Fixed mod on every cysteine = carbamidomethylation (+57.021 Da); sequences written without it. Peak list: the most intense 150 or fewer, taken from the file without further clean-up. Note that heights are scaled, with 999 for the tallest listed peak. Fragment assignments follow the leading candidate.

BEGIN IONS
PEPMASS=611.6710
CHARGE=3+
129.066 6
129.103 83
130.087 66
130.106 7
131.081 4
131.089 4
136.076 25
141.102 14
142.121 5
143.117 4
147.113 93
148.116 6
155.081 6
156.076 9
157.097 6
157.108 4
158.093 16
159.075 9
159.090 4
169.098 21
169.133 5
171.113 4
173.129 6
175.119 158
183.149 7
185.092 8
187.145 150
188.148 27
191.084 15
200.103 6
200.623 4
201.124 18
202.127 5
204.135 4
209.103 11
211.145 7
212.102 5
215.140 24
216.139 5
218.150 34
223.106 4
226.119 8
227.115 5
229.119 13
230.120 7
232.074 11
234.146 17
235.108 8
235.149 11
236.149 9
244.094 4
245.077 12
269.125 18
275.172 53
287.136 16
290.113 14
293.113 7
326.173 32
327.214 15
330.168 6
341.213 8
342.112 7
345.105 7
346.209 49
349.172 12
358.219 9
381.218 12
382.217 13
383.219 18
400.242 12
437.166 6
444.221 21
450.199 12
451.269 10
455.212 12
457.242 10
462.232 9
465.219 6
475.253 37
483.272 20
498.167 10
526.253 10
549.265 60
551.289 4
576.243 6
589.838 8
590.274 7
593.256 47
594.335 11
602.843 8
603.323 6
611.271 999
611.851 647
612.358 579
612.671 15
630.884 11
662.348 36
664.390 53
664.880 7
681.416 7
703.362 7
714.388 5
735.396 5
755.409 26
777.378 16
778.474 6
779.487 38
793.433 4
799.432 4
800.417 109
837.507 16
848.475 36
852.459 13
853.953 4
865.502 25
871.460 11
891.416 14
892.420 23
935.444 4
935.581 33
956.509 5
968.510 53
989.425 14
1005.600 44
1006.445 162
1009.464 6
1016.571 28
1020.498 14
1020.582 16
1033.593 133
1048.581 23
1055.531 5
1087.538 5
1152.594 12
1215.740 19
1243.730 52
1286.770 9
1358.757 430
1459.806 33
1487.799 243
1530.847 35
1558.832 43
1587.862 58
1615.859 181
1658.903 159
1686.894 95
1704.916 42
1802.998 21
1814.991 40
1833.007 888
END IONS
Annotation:
ion	m/z
parent	1833.007
b13	1358.757
b14	1487.799
b16	1615.859
a17	1658.903
b10	1033.593
y8	800.417
b17	1686.894
y1	147.113
y1-H2O	129.103
y1-NH3	130.087
a16	1587.862
y3	275.172
b6-NH3	664.390
y10	968.510
b12	1243.730
y4	346.209
a10	1005.600
b15	1558.832
y5	475.253
b8-NH3	848.475
a15	1530.847
y2	218.150
a14	1459.806
int(PLD)	326.173
b10-NH3	1016.571
b8	865.502
int(AP)	169.098
a12	1215.740
y2-NH3	201.124
b3-NH3	383.219
a8	837.507
int(AP-CO)	141.102
int(LD)	229.119
b3	400.242
int(PLDE)	455.212
int(DE)	245.077
y12	1152.594
y9	871.460
int(PLDEA)	526.253
y5-H2O	457.242
b6^2	341.213
int(PS)	185.092
y6	590.274
int(PL)	211.145
y7	703.362
y1-H2O M+1	130.106
b6	681.416
int(PL-CO)	183.149
int(AG)	129.066
int(PS-CO)	157.097
y1 M+1	148.116
b7	778.474
int(AGA)	200.103
y11	1055.531
b2-NH3	227.115
b14-H2O^2	735.396
y2-NH3 M+1	202.127
b3^2	200.623
y1-NH3 M+1	131.089
b16-H2O^2	799.432
Interpretation: SRRPLAPSPAPLDEAGAK, almost certain
Theoretical neutral mass: 1831.9904 Da
Error: +0.4 ppm
Bond coverage: 13 of 17
Measured neutral mass: 1831.991 Da
Order not fixed by the main ion series: S1-R3, P4-A6

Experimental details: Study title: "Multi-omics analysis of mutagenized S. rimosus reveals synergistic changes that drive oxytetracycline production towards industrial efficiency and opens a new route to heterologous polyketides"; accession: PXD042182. Organism(s): Streptomyces rimosus subsp. rimosus. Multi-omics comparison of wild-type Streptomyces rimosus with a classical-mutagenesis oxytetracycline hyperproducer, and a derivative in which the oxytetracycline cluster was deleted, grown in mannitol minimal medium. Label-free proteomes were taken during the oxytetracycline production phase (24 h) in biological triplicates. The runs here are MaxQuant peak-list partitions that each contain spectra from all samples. Enzymatic digestion was performed using trypsin. Spectra from Q Exactive HF. Multiply charged fragments may be listed at their singly charged m/z, since the data were charge-deconvoluted.